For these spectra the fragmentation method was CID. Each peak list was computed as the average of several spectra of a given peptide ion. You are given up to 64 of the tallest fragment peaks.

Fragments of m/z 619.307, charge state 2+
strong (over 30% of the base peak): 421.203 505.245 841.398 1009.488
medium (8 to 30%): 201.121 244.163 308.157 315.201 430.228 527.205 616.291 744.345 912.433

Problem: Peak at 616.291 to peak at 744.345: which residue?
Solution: The residue mass of glutamine (Q) is 128.059, which matches the gap of 128.054.

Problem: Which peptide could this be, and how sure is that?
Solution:
1. EVPAPQADDAPK | confident, 99%

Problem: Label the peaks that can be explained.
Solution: 201.121 -> a2+, 244.163 -> y2+, 308.157 -> b3-H2O+, 315.201 -> y3+, 421.203 -> y8++, 430.228 -> y4+, 505.245 -> y10++, 527.205 -> internal PQADD, 616.291 -> y6+, 744.345 -> y7+, 841.398 -> y8+, 912.433 -> y9+, 1009.488 -> y10+

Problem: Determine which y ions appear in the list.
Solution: y2, y3, y4, y6, y7, y8, y9 and y10.

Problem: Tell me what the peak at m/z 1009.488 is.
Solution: That's y10+ at m/z 1009.488, in other words the last 10 residues (PAPQADDAPK), charge 1+.